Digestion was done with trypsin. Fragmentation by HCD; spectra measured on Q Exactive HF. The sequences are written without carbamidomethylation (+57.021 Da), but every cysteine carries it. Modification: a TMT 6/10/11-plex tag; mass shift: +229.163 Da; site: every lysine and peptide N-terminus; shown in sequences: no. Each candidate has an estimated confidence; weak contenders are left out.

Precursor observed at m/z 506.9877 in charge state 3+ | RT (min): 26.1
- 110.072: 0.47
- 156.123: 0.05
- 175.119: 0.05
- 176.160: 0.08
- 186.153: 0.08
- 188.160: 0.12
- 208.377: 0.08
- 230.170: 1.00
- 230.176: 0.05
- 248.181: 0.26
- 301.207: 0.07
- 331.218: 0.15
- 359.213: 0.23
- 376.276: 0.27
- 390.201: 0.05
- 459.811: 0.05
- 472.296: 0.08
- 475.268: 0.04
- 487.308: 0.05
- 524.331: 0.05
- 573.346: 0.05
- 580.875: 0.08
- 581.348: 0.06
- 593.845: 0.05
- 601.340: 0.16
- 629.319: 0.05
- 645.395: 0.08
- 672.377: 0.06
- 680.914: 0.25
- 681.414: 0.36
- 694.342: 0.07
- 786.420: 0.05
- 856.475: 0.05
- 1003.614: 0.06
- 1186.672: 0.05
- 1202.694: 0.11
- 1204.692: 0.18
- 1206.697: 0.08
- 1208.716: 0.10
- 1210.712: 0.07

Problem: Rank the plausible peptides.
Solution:
- ELEANKK	98%

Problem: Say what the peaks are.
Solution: 376.276 -> y1 +K | 459.811 -> y4^2 +ANK | 524.331 -> y5^2 +E | 580.875 -> y6^2 +L | 359.213 -> b1 +E | 472.296 -> b2 +L | 601.340 -> b3 +E | 672.377 -> b4 +A | 786.420 -> b5 +N | 331.218 -> a1 | 573.346 -> a3 | 230.170 -> intact tag

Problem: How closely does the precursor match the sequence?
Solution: m/z (calc) = 506.9868; error = +1.8 ppm.

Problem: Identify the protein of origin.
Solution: Golgi-associated PDZ and coiled-coil motif-containing protein (GOPC, Q9HD26), residues 161 to 167.

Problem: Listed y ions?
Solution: y1, y4, y5 and y6.

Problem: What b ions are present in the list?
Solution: b1, b2, b3, b4 and b5.